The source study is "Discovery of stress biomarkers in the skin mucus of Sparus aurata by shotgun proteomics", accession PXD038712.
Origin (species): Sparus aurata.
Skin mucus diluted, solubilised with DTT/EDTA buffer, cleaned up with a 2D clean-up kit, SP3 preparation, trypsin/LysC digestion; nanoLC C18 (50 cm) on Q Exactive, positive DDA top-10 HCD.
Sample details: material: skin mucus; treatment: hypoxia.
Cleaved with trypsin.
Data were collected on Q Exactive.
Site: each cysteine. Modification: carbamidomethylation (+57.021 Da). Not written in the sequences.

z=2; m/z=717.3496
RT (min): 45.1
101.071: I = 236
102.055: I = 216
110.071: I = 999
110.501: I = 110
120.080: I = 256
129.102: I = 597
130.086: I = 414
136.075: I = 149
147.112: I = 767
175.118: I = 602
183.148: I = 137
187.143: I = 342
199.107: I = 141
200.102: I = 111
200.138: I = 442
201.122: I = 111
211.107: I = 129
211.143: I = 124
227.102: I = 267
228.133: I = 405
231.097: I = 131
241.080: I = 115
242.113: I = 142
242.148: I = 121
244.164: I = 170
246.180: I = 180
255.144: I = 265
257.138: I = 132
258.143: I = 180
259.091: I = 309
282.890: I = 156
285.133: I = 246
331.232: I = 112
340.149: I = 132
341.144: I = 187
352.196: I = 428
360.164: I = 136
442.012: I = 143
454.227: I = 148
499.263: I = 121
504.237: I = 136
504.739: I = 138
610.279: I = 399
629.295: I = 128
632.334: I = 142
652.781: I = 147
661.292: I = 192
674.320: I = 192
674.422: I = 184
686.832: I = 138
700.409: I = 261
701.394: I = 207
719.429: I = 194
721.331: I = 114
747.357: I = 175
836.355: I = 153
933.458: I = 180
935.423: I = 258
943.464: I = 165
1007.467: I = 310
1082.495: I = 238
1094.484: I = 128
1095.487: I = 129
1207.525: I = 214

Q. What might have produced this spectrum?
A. TIHFVDSDDSAVK
Probability correct: 0.99

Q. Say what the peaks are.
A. 110.071: immonium H | 120.080: immonium F | 129.102: y1-H2O | 130.086: y1-NH3 | 147.112: y1 | 187.143: a2 | 246.180: y2 | 258.143: int(SAV) | 352.196: b3 | 499.263: b4 | 610.279: y11²⁺ | 721.331: y7 | 836.355: y8 | 935.423: y9 | 1082.495: y10

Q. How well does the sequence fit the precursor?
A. Expected m/z 717.3490; deviation +0.9 ppm.